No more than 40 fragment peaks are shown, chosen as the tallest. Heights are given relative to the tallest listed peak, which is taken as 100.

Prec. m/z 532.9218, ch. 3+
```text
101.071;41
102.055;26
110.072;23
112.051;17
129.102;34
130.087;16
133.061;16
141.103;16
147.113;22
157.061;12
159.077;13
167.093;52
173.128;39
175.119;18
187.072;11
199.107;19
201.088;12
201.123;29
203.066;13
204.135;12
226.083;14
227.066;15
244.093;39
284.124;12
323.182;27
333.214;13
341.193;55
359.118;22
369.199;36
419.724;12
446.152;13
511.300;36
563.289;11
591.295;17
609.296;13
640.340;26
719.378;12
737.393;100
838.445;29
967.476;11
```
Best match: LSDQDAETPEGLH(+57.02)K
Probability correct: 0.75
Measured neutral mass: 1595.744 Da
Fragment ions:
y6 737.393
y2 341.193
immonium Q 101.071
a2 173.128
internal DQ 244.093
y4 511.300
y6²⁺ 369.199
y1-H2O 129.102
b2 201.123
y7 838.445
y2-H2O 323.182
immonium E 102.055
y5 640.340
immonium H 110.072
y1 147.113
internal DQD 359.118
internal TP 199.107
y1-NH3 130.087
internal DA-CO 159.077
internal SD 203.066
internal SDQD 446.152
y6-H2O 719.378
y7²⁺ 419.724
internal PEG 284.124
internal AE 201.088
y8 967.476
internal DA 187.072

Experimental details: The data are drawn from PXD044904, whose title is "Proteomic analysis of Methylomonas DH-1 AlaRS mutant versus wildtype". The sample was obtained from Methylomonas sp. Sample conditions: strain: DH-1; material: cells; medium: nitrate mineral salts medium with 20% methane. Proteins were subjected to digestion with trypsin. MS2 spectra: HCD, acquired on Q Exactive Plus.